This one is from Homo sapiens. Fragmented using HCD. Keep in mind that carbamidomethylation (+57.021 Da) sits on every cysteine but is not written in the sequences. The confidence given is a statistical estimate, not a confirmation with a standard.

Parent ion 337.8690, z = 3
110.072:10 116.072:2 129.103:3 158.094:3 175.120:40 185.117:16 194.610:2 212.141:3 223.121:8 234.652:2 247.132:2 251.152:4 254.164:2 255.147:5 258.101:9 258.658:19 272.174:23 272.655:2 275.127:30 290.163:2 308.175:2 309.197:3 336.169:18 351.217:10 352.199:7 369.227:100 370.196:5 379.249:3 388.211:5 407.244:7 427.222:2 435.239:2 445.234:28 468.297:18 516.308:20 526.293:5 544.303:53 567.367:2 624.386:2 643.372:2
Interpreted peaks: 110.07 -> Imm-H; 158.09 -> y1-NH3; 175.12 -> y1; 185.12 -> y3(2+); 194.61 -> b3(2+); 223.12 -> b4(2+); 234.65 -> y4(2+); 247.13 -> a2; 251.15 -> int(HL); 254.16 -> y2-H2O; 255.15 -> y2-NH3; 272.17 -> y2; 272.66 -> b5(2+); 275.13 -> b2; 308.18 -> int(HLG); 351.22 -> y3-H2O; 352.20 -> y3-NH3; 369.23 -> y3; 388.21 -> b3; 407.24 -> int(HLGV); 427.22 -> b4-H2O; 445.23 -> b4; 468.30 -> y4; 516.31 -> a5; 526.29 -> b5-H2O; 544.30 -> b5; 567.37 -> y5; 624.39 -> y6; 643.37 -> b6
Peptide call: HHLGVVPPR
Reliability: 99%
Other candidates: -
Formula: C46H74N16O10 | Calculated monoisotopic mass: 1010.5774 Da | Error: +7.7 ppm | Protein: Nuclear valosin-containing protein-like (NVL, O15381) | Position in protein: 291-299 | Precursor neutral mass: 1010.585 Da